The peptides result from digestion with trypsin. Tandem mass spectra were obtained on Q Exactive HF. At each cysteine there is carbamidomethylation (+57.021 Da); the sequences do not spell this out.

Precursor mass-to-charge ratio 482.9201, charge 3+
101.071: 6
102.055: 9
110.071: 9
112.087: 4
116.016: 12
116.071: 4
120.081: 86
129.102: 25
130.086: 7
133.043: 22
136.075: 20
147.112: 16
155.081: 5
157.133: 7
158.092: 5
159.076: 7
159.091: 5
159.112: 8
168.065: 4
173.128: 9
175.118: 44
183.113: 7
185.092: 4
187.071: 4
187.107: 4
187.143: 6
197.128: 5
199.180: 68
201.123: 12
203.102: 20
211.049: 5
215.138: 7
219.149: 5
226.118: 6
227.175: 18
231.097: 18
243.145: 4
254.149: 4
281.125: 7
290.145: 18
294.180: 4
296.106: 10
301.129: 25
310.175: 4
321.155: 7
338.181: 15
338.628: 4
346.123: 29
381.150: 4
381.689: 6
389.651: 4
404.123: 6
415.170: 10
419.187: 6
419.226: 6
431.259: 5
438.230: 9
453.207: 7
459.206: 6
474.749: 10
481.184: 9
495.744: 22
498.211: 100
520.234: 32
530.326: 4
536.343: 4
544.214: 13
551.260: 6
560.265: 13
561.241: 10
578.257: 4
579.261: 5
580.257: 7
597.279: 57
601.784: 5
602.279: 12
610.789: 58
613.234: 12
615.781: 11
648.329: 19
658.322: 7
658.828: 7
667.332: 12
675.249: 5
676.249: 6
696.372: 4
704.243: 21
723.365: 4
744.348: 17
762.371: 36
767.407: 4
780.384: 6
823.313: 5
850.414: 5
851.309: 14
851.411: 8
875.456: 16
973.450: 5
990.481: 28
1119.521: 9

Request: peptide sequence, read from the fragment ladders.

Precursor: m/z 482.9201; charge: 3+; neutral mass: 1445.738 Da.

Series: y; read from: C-terminus; start: water plus a proton (19.018):
y1 175.118: +156.100 = R
y2 290.145: +115.027 = D
y3 419.187: +129.042 = E
y4 520.234: +101.047 = T
y5 648.329: +128.095 = K
y6 762.371: +114.042 = N
y7 875.456: +113.085 = L/I
y8 990.481: +115.025 = D
y9 1119.521: +129.040 = E
Remaining mass between the last y ion and MH+: 327.22 = a gap of unknown composition

From these steps alone: [327.22 Da]EDLNKTEDR. L stands for leucine or isoleucine, which have the same mass.

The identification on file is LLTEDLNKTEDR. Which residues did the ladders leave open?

LLT weighs 327.216, for the gap of 327.22.
The peptide's calculated mass is 1445.736 Da.

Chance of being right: 99%
Ions assigned:
ion	m/z
a2	199.180
y10(2+)	610.789
y1	175.118
y6	762.371
y4	520.234
int TED	346.123
y8	990.481
y8(2+)	495.744
y5	648.329
b2	227.175
y2	290.145
y7	875.456
y9(2+)	560.265
y10-NH3(2+)	602.279
y11(2+)	667.332
y9	1119.521
y7(2+)	438.230
E immonium	102.055
y11-H2O(2+) 13C	658.828
y11-H2O(2+)	658.322
y9-H2O(2+)	551.260
y6(2+)	381.689
int LTED	459.206
y3	419.187
y10-H2O(2+)	601.784
y1-NH3	158.092
y8-NH3	973.450
R-NH3 immonium	112.087